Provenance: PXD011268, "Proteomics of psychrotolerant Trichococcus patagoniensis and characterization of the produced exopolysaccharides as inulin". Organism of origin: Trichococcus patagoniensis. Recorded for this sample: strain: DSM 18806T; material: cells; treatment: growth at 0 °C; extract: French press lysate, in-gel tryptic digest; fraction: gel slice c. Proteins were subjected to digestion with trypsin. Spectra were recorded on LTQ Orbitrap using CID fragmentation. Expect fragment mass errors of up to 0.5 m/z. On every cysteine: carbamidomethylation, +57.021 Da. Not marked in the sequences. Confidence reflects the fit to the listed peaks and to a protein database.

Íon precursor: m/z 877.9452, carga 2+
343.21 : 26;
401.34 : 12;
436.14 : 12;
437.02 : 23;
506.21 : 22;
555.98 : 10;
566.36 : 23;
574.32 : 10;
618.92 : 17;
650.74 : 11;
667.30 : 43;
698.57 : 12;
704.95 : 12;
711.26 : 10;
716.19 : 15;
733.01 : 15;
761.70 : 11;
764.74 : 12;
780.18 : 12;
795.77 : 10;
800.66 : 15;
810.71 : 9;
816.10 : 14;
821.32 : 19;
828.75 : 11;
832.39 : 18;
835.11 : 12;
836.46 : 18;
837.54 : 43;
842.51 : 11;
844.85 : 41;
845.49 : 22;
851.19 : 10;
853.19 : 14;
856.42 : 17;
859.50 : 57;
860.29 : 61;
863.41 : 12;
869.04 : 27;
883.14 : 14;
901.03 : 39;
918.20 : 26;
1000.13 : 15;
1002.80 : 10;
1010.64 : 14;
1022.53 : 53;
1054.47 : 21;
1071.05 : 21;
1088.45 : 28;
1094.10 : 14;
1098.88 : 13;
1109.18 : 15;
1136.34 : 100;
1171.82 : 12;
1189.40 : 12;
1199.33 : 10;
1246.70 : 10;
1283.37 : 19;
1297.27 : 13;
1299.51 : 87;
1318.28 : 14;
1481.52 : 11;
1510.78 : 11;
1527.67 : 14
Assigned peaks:
* 343.21 = b3
* 437.02 = y3
* 566.36 = y4
* 667.30 = y5
* 716.19 = b6-NH3
* 780.18 = y6
* 821.32 = y14++
* 837.54 = y7
* 869.04 = precursor-H2O++
* 918.20 = b8
* 1022.53 = y9
* 1088.45 = b10
* 1136.34 = y10
* 1189.40 = b11
* 1299.51 = y11
* 1481.52 = b13
* 1527.67 = y13
Leading candidate: INDIYNGQGITEYVR
ID confidence: 0.99
Elemental formula: C77H119N21O26; Share of listed intensity explained: 42%; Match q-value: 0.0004; Protein match: Phosphopentomutase (deoB, A0A2T5ILM8); Precursor neutral mass: 1753.876 Da; Stretches of unproven order: G7-Q8, V14-R15